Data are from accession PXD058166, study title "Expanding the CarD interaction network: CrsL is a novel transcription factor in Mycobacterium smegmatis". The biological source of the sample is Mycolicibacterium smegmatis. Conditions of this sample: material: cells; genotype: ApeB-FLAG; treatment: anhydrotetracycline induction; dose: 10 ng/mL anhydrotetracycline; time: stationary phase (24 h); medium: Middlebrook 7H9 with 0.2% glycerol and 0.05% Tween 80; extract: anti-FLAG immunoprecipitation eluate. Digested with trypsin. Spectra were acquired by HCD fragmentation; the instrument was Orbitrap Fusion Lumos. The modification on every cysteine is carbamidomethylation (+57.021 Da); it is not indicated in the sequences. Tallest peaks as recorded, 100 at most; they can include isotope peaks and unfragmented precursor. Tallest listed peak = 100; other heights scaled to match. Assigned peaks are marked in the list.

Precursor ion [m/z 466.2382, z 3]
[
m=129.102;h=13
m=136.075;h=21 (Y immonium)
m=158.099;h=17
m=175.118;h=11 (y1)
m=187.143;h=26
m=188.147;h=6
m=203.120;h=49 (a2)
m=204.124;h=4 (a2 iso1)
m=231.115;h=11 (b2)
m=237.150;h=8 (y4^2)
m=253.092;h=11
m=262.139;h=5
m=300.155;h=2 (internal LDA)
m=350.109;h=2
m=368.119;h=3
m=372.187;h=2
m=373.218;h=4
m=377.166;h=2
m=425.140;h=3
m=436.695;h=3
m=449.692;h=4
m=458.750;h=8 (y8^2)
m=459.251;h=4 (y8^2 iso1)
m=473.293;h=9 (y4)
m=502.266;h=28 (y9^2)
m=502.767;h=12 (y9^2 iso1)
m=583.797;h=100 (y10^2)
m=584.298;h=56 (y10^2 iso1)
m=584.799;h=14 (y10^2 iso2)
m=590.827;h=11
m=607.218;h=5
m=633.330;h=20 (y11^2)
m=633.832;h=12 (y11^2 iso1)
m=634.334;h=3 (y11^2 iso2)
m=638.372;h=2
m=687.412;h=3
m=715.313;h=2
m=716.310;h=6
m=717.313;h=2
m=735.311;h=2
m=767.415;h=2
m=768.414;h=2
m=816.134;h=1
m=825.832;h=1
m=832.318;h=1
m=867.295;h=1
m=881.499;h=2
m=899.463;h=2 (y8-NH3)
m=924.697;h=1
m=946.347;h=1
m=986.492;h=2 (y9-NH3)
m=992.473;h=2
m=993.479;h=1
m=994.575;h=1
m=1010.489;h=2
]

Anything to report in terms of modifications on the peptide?
Modifications to report: none.

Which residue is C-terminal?
It is arginine (R).

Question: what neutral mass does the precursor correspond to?
By the relation M = (m/z − 1.00728) × 3, M is 1395.693 Da.

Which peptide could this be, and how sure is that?
MVYSTNLDAARR, probability 99%

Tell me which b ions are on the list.
b2.

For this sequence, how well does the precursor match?
Theory gives m/z 466.2382; the error is then -0.1 ppm.